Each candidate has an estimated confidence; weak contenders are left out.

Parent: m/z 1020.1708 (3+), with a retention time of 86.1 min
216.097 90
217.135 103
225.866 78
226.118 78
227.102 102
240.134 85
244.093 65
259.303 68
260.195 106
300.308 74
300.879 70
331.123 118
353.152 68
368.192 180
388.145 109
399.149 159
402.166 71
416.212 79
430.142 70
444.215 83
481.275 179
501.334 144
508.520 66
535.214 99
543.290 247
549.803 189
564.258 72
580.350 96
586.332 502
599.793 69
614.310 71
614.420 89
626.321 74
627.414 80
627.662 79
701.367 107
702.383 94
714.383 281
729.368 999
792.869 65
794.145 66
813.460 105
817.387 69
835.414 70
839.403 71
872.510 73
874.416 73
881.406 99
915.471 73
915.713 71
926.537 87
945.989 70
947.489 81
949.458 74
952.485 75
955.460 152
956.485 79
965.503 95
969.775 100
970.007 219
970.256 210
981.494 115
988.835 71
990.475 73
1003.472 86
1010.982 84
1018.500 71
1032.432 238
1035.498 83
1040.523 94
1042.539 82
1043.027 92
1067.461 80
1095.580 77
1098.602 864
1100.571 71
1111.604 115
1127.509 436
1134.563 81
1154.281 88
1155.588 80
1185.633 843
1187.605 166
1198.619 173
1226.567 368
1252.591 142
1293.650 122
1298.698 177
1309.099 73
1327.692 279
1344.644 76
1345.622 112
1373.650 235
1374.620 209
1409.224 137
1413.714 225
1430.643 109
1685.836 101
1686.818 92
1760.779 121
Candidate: SAREVWPEGDVFGSQDISPEEEIQLLK
P(correct): 99%
Chemical formula: C135H208N34O47
Intensity explained: 42%
Protein match: Protein timeless homolog (TIMELESS, Q9UNS1)
Species: Homo sapiens
Order not fixed by the main ion series: S1-E4, P7-E8, G9-D10, S14-D16, P19-E20, Q24-L25, L26-K27
Identified fragments: 260.195 is y_2 | 331.123 is int(SQD) | 388.145 is int(GSQD) | 399.149 is int(PEGD) | 444.215 is b_4 | 501.334 is y_4 | 543.290 is b_5 | 549.803 is y_9²⁺ | 564.258 is b_10²⁺ | 614.420 is y_5 | 701.367 is a_6 | 729.368 is b_6 | 872.510 is y_7 | 955.460 is b_8 | 1098.602 is y_9 | 1127.509 is b_10 | 1185.633 is y_10 | 1226.567 is b_11 | 1298.698 is y_11 | 1373.650 is b_12 | 1430.643 is b_13 | 1685.836 is y_15 | 1760.779 is b_16

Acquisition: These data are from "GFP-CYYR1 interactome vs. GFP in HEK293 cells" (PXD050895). The sample originates from Homo sapiens. Sample details: strain: HEK293; material: cell lysate; extract: GFP-Trap affinity pull-down. Protein cleavage by trypsin. Acquisition details: instrument Q Exactive HF-X, fragmentation HCD.